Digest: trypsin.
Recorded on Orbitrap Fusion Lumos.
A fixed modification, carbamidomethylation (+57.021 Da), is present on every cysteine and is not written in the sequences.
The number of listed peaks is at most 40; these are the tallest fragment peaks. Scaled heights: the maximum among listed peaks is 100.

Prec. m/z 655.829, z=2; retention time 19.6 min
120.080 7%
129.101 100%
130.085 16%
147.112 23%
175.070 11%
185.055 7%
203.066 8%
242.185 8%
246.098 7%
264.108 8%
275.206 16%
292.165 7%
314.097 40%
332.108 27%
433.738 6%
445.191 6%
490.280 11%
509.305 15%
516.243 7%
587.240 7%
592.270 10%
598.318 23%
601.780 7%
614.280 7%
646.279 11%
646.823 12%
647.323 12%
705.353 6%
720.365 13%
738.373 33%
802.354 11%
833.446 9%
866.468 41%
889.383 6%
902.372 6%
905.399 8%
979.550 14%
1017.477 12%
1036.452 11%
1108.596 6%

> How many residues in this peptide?
A total of 11 residues.

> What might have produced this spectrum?
* DSELKNDSFKK	99%

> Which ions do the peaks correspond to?
F immonium at 120.080 | y1-18 at 129.101 | y1-17 at 130.085 | y1 at 147.112 | a2 at 175.070 | b2-18 at 185.055 | b2 at 203.066 | int LK at 242.185 | y2 at 275.206 | b3-18 at 314.097 | b3 at 332.108 | y7^2 at 433.738 | b4 at 445.191 | y8^2 at 490.280 | y4 at 509.305 | y10^2 at 598.318 | prec-18^2 at 646.823 | prec-17^2 at 647.323 | y6-18 at 720.365 | y6 at 738.373 | b7 at 802.354 | y7 at 866.468 | b8 at 889.383 | y8 at 979.550 | b9 at 1036.452 | y9 at 1108.596

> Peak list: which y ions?
y1, y2, y4, y6, y7, y8, y9 and y10.

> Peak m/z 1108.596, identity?
m/z 1108.596 is assigned as y9, that is, the last 9 residues (ELKNDSFKK), charge 1+.

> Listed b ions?
b2, b3, b4, b7, b8 and b9.

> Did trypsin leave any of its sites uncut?
2, located after K5 and K10.